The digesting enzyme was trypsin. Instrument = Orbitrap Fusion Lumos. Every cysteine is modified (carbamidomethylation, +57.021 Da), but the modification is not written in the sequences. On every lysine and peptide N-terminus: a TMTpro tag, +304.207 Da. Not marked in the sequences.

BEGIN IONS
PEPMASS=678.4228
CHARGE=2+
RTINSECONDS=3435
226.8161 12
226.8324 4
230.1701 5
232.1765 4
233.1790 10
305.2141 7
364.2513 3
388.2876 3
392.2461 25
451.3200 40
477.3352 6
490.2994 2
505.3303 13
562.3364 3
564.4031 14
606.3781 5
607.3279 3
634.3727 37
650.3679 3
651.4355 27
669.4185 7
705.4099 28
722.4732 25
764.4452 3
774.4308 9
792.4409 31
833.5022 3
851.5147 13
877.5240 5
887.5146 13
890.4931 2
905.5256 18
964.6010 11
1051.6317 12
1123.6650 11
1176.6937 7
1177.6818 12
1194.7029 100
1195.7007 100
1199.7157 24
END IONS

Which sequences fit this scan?
SLEASIK
Certainty: firm

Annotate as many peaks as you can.
451.3200	y1
564.4031	y2
651.4355	y3
722.4732	y4
851.5147	y5
964.6010	y6
392.2461	b1
505.3303	b2
634.3727	b3
705.4099	b4
792.4409	b5
905.5256	b6
833.5022	y5-H2O
774.4308	b5-H2O
887.5146	b6-H2O
364.2513	a1
477.3352	a2
606.3781	a3
764.4452	a5
669.4185	precursor-H2O++
305.2141	intact tag

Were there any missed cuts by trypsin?
Zero missed sites.

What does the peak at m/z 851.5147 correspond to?
That peak, m/z 851.5147, is y5: the last 5 residues (EASIK), charge 1+.